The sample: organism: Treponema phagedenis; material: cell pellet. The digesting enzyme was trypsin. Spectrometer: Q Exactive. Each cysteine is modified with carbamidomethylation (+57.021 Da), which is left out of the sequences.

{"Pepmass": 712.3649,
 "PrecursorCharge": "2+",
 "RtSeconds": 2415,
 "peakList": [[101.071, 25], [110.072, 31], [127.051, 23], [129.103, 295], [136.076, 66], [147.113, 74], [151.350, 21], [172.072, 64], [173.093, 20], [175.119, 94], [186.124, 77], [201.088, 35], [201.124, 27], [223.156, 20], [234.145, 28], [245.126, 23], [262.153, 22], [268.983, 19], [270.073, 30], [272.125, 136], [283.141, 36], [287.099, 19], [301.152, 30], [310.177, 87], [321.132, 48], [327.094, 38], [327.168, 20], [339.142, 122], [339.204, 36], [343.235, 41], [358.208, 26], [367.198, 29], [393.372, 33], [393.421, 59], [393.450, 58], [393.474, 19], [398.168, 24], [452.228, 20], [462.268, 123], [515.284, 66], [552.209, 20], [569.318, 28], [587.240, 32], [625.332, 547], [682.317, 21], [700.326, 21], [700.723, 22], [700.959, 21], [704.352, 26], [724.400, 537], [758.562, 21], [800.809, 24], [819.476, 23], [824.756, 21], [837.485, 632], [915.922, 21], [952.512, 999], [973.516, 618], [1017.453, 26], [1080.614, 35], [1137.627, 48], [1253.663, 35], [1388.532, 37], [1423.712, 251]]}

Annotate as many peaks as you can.
y1 +R 175.119
y2 +S 262.153
y4 +SL 462.268
y5 +Y 625.332
y6 +V 724.400
y7 +L 837.485
y8 +D 952.512
y9 +K 1080.614
y10 +G 1137.627
y10 2+ 569.318
b2 +GN 172.072
b3 +D 287.099
b6 +GKD 587.240
b7 +L 700.326
y2-NH3 245.126
y3-NH3 358.208
y7-H2O 819.476
b3-NH3 270.073
b4-NH3 327.094
b7-H2O 682.317
precursor 1423.712
internal GK 186.124
internal SL 201.124
internal DGK 301.152
imm. Y 136.076

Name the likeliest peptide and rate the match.
GNDGKDLVYSLSR
Assignment confidence: 99%
Competing matches: none close

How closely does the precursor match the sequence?
The m/z should be 712.3624 in theory, so the error is +3.5 ppm.